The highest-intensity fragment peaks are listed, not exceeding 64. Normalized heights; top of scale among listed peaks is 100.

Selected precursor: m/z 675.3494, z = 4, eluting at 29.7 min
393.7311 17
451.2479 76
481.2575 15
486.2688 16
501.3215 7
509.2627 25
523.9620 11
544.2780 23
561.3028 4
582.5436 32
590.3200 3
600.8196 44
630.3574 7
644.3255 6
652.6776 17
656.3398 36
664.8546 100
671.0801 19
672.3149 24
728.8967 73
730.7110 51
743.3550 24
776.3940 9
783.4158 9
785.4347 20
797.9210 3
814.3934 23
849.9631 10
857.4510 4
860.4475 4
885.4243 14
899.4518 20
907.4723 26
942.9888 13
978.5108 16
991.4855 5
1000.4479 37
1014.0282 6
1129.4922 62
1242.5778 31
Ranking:
- [-17.0265]-QLFHYAAADELKQLADDREAALAR, highly likely, 90%
PTMs: cyclisation to pyroglutamate on the N-terminus | Molecular formula: C119H184N34O38 | Calculated monoisotopic mass: 2697.3511 Da | Mass error: +6.4 ppm | Matched intensity: 88% | Protein match: F21O3.2 protein (F21O3.2, Q9S7A6) | Position in protein: 82-105 | Neutral mass: 2697.368 Da | Order not shown by the fragments: Q1-F3, A15-D16, A20-R24
Identified fragments: 501.32 [y5], 630.36 [y6], 393.73 [y7(2+)], 451.25 [y8(2+)], 544.28 [y10(2+)], 600.82 [y11(2+)], 664.85 [y12(2+)], 728.90 [y13(2+)], 486.27 [y13(3+)], 785.43 [y14(2+)], 523.96 [y14(3+)], 849.96 [y15(2+)], 907.47 [y16(2+)], 942.99 [y17(2+)], 978.51 [y18(2+)], 652.68 [y18(3+)], 1014.03 [y19(2+)], 730.71 [y20(3+)], 776.39 [y21(3+)], 672.31 [b5], 743.36 [b6], 814.39 [b7], 885.42 [b8], 1000.45 [b9], 1129.49 [b10], 1242.58 [b11], 899.45 [b16(2+)], 656.34 [y12-NH3(2+)], 671.08 [precursor-NH3(4+)]

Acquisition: Sample: Arabidopsis thaliana. Experimental condition: material: rosette leaf, StrepTactin affinity eluate. Digestion enzyme: trypsin. The instrument used was Q Exactive.